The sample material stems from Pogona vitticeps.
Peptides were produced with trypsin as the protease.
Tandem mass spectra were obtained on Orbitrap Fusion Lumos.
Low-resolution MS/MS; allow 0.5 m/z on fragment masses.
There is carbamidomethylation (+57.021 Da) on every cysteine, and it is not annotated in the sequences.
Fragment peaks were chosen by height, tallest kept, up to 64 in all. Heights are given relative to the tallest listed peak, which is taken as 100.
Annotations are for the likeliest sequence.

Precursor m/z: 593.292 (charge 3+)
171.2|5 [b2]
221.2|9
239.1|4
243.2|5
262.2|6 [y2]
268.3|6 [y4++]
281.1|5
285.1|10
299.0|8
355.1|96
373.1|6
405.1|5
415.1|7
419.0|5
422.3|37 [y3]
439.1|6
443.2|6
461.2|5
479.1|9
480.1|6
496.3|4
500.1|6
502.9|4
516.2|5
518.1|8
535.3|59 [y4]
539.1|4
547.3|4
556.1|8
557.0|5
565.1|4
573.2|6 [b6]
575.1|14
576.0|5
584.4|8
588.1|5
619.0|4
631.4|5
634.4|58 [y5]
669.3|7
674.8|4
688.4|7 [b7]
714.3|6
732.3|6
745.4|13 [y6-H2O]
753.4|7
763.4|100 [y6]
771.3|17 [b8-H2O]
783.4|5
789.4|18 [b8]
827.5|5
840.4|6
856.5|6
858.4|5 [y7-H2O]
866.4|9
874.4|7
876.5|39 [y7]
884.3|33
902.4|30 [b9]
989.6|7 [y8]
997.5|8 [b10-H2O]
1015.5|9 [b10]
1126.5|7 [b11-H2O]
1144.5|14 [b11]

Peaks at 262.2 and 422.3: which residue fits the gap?
Subtraction gives 160.1, which matches the residue mass of cysteine (C) with carbamidomethylation (160.0).

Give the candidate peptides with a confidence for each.
GLGTDEDTLIEVICSR
Estimated confidence: very high
Runners-up: -

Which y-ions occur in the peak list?
y2, y3, y4, y5, y6, y7 and y8.

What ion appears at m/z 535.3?
The peak at m/z 535.3 comes from y4, that is, the last 4 residues (ICSR), charge 1+.